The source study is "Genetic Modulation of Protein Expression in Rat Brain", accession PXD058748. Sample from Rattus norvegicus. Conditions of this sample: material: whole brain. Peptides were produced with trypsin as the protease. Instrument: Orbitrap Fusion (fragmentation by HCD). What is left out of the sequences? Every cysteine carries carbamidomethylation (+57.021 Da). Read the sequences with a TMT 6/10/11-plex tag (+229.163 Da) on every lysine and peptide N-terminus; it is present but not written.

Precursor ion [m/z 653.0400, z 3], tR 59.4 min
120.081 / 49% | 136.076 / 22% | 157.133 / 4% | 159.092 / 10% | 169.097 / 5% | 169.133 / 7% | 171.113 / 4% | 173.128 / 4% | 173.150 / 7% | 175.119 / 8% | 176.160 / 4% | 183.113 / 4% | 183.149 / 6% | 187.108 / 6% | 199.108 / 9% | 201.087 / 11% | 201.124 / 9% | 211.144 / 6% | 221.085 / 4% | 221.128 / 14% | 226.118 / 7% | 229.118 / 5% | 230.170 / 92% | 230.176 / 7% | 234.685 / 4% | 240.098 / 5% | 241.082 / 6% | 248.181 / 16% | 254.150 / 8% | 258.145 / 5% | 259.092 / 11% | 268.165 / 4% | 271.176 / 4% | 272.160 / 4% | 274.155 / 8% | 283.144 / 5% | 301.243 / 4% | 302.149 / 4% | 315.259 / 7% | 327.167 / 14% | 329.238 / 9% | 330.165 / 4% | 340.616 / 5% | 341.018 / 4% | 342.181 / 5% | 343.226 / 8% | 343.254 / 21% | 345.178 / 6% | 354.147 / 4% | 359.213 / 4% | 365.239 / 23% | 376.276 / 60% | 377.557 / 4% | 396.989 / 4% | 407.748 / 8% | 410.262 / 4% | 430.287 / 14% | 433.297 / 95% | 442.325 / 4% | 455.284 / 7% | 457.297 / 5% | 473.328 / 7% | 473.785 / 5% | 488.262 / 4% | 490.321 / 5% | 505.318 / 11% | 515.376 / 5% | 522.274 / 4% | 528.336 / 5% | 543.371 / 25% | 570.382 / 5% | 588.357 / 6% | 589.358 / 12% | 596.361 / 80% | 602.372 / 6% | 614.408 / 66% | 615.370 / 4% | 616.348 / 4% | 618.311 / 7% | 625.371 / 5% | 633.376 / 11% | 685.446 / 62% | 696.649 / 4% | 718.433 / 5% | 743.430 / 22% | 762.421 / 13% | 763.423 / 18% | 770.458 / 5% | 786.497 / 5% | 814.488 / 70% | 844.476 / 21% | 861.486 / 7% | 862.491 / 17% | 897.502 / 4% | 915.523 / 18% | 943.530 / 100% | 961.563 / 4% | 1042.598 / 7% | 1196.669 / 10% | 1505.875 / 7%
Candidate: LSLAAEEVATFYGK (99%)
Calculated monoisotopic mass: 1956.0974 Da | Share of listed intensity explained: 66% | Backbone bonds with an ion: 13 of 13 | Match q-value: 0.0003 | Protein's organism: Rattus norvegicus
Fragment annotation:
376.276,y1
433.297,y2
596.361,y3
743.430,y4
844.476,y5
915.523,y6
343.254,b1
430.287,b2
543.371,b3
614.408,b4
685.446,b5
814.488,b6
943.530,b7
1042.598,b8
897.502,y6-H2O
1196.669,b10-H2O
315.259,a1
515.376,a3
786.497,a6
171.113,internal VA
173.128,internal SL-CO
183.113,internal SL-H2O
201.087,internal AE
201.124,internal SL
229.118,internal EV
241.082,internal EE-H2O
254.150,internal SLA-H2O
259.092,internal EE
272.160,internal SLA
120.081,immonium F
136.076,immonium Y
230.170,cleaved tag